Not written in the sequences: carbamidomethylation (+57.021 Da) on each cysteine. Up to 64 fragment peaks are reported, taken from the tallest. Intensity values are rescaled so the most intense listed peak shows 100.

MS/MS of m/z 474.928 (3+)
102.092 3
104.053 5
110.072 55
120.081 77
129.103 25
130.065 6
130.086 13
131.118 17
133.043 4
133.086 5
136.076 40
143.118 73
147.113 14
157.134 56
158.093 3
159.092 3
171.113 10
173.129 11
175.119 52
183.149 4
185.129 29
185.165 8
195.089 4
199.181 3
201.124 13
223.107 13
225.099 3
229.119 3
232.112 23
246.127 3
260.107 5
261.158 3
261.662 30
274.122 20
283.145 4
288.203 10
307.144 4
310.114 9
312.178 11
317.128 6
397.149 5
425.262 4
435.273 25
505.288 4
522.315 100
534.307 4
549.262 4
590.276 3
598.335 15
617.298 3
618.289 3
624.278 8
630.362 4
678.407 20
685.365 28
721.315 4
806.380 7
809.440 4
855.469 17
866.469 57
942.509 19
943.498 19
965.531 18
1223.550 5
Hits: {"ALLCVGMGVPLHR": 0.99}
Modifications: only the fixed ones; Theoretical neutral mass: 1421.7635 Da; Bond coverage: 9 of 12; Protein's organism: Trypanosoma brucei; Precursor neutral mass: 1421.762 Da; Cleavage: one end was not made by the enzyme
Fragment annotation: 104.053: immonium M, 110.072: immonium H, 133.043: immonium C(cam), 157.134: a2, 158.093: y1-17, 175.119: y1, 185.129: b2, 232.112: int(CV-28), 246.127: int(LC-28), 260.107: int(CV), 261.662: y4(2+), 274.122: int(LC), 312.178: y2, 317.128: int(CVG), 425.262: y3, 505.288: y4-17, 522.315: y4, 678.407: y6, 809.440: y7, 866.469: y8, 965.531: y9

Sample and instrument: This sample is of Trypanosoma brucei origin. Sample conditions: material: cells; time: bloodstream form. Enzyme used for proteolysis: trypsin. Acquisition was done on Q Exactive. Fragments with a clear isotope pattern were recalculated as singly charged ions.